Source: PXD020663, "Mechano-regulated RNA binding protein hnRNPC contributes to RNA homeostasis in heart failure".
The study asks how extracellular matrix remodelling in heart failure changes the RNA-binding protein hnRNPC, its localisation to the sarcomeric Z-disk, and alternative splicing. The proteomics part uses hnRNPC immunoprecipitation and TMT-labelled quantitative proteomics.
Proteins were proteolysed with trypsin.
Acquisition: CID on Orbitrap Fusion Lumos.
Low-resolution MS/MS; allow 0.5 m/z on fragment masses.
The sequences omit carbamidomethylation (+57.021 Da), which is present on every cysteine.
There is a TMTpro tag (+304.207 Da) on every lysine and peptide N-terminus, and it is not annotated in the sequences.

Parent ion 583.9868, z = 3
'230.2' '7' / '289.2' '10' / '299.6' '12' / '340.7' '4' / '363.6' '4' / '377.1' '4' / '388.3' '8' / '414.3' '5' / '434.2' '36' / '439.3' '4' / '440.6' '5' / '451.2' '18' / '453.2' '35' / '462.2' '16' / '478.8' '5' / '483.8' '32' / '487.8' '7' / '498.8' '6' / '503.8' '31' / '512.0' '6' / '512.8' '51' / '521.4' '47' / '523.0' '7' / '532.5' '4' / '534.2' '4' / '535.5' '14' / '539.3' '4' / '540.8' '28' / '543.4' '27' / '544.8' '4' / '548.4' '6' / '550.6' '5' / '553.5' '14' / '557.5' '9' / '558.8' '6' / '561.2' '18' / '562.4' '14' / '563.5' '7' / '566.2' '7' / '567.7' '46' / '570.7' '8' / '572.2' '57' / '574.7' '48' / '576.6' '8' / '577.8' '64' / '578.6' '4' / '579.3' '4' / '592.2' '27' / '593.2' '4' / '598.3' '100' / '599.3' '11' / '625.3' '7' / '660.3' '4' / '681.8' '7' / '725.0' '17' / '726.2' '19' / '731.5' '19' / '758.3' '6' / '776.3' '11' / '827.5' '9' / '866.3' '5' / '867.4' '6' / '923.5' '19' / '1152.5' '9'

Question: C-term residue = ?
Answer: That is arginine (R).

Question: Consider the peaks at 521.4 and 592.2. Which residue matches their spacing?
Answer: Here the gap is 70.8, a match for alanine (A) with its residue mass of 71.0.

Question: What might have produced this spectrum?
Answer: SEAPSFTQPLVNR
Confidence in the match: very high, 99%

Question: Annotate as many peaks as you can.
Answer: y_2 289.2; y_5^2+ 299.6; y_6^2+ 363.6; y_3 388.3; y_7^2+ 414.3; b_6-H2O^2+ 453.2; b_6^2+ 462.2; y_8-H2O^2+ 478.8; y_8^2+ 487.8; b_7-H2O^2+ 503.8; b_7^2+ 512.8; b_2 521.4; b_8-H2O^2+ 567.7; b_8^2+ 576.6; precursor-H2O^3+ 577.8; b_3 592.2; b_3 M+1 593.2; y_5 598.3; y_5 M+1 599.3; b_9^2+ 625.3; b_10^2+ 681.8; y_6 726.2; b_11^2+ 731.5; b_5-H2O 758.3; b_5 776.3; y_7 827.5; b_6 923.5; b_8 1152.5